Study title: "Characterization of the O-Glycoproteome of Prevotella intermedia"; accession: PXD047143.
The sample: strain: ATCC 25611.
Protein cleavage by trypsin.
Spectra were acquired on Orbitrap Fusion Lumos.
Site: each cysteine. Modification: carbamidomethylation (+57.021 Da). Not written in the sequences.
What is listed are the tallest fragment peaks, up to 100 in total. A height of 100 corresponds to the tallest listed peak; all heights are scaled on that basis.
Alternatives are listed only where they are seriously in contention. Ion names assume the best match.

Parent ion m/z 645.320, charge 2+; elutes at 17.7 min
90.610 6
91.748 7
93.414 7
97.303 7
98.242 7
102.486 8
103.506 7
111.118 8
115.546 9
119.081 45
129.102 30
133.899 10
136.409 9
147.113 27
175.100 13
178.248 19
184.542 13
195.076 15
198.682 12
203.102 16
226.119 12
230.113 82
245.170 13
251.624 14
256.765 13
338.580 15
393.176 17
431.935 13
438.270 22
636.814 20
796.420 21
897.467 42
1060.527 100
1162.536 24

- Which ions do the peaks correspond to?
  129.102  y1-H2O
147.113  y1
230.113  b2
393.176  b3
438.270  y3
636.814  precursor-NH3^2
796.420  y6
897.467  y7
1060.527  y8

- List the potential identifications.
  TQYTDKDYKK, high

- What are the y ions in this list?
  y1, y3, y6, y7 and y8.

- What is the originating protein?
  2-oxoacid:ferredoxin oxidoreductase subunit beta (CTI16_08245, A0A1P8JJ10), residues 2 to 11 (other genes whose proteins hold it: 8).

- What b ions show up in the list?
  b2 and b3.

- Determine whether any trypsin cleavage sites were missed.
  2 left uncut: after K6 and K9.